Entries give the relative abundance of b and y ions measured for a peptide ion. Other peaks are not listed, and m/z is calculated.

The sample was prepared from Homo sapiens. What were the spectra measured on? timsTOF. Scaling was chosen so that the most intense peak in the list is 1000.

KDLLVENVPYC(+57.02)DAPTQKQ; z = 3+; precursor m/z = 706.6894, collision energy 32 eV
[456.263,690] <b8^2+> / [470.297,488] <b4> / [474.216,706] <y8^2+> / [504.790,1000] <b9^2+> / [569.366,644] <b5> /
[601.330,512] <y5> / [604.274,620] <y10^2+> / [672.367,481] <y6> / [698.408,496] <b6> / [723.850,302] <b12^2+> /
[759.369,217] <b13^2+> / [787.394,434] <y7> / [812.451,155] <b7> / [911.520,868] <b8> / [947.425,233] <y8> /
[1110.488,78] <y9> / [1171.636,287] <b10> / [1207.541,512] <y10>

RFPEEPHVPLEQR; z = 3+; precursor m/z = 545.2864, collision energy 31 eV
[303.178,464] <y2> / [304.177,258] <b2> / [321.682,262] <y5^2+> / [371.216,500] <y6^2+> / [432.220,359] <y3> /
[439.746,375] <y7^2+> / [447.217,343] <b7^2+> / [496.751,137] <b8^2+> / [530.272,202] <b4> / [545.277,444] <b9^2+> /
[545.304,149] <y4> / [601.819,395] <b10^2+> / [642.357,1000] <y5> / [659.315,823] <b5> / [741.425,157] <y6> /
[756.367,516] <b6> / [878.484,214] <y7> / [893.426,101] <b7> / [975.537,52] <y8> / [992.495,121] <b8>

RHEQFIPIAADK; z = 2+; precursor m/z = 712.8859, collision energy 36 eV
[262.140,449] <y2> / [333.177,303] <y3> / [404.214,783] <y4> / [423.210,268] <b3> / [517.298,232] <y5> /
[551.268,485] <b4> / [614.351,1000] <y6> / [698.337,217] <b5> / [811.421,864] <b6> / [1021.558,374] <b8> /
[1092.595,293] <b9> / [1163.632,424] <b10> / [1278.659,101] <b11>

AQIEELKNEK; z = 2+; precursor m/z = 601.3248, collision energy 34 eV
[276.155,455] <y2> / [313.187,900] <b3> / [390.198,1000] <y3> / [442.230,409] <b4> / [518.293,491] <y4> /
[571.272,227] <b5> / [631.377,345] <y5> / [760.420,436] <y6> / [812.451,391] <b7> / [889.463,491] <y7> /
[926.494,691] <b8> / [1002.547,436] <y8> / [1055.537,82] <b9>

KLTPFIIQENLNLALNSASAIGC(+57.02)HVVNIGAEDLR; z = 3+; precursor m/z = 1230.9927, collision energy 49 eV
[288.203,505] <y2> / [403.230,889] <y3> / [532.273,1000] <y4> / [700.439,576] <b6> / [773.415,616] <y7> /
[813.523,515] <b7> / [934.968,475] <y18^2+>

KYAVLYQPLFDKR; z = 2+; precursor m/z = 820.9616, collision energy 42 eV
[292.166,442] <b2> / [303.214,332] <y2> / [363.203,548] <b3> / [418.241,322] <y3> / [462.271,553] <b4> /
[565.309,276] <y4> / [575.355,568] <b5> / [678.393,136] <y5> / [738.419,442] <b6> / [775.446,1000] <y6> /
[866.477,533] <b7> / [903.505,271] <y7> / [963.530,412] <b8> / [1066.568,578] <y8> / [1076.614,296] <b9> /
[1179.652,628] <y9> / [1223.682,256] <b10> / [1278.720,332] <y10> / [1338.709,201] <b11> / [1349.758,65] <y11>